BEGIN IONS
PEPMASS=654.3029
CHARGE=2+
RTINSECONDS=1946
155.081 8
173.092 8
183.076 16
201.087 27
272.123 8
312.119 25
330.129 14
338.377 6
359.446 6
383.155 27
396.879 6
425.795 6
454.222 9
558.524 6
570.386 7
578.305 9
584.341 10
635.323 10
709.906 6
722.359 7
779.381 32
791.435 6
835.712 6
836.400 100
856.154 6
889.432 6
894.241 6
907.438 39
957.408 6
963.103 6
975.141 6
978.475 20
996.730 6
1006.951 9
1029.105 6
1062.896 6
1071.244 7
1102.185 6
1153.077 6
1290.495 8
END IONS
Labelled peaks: a2 (173.092) | b2-H2O (183.076) | b2 (201.087) | AEA internal (272.123) | b3-H2O (312.119) | b3 (330.129) | b4-H2O (383.155) | y10²⁺ (454.222) | y5 (578.305) | y6 (635.323) | y7 (722.359) | y8 (779.381) | y9 (836.400) | y10-H2O (889.432) | y10 (907.438) | y11 (978.475)
Sequence: EAEAAGGSGFANAR [very strong, 99%]
Modifications: none | Theoretical neutral mass: 1306.5902 Da | Precursor error: +0.8 ppm | Share of listed intensity explained: 69% | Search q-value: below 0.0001 | Neutral mass: 1306.591 Da | Residues whose order the peaks leave open: E1-A2, F10-R14

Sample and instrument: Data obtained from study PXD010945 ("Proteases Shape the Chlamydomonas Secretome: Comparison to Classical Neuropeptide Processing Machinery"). Source organism: Chlamydomonas reinhardtii. The proteins underwent trypsin digestion. Data were collected on Orbitrap Fusion.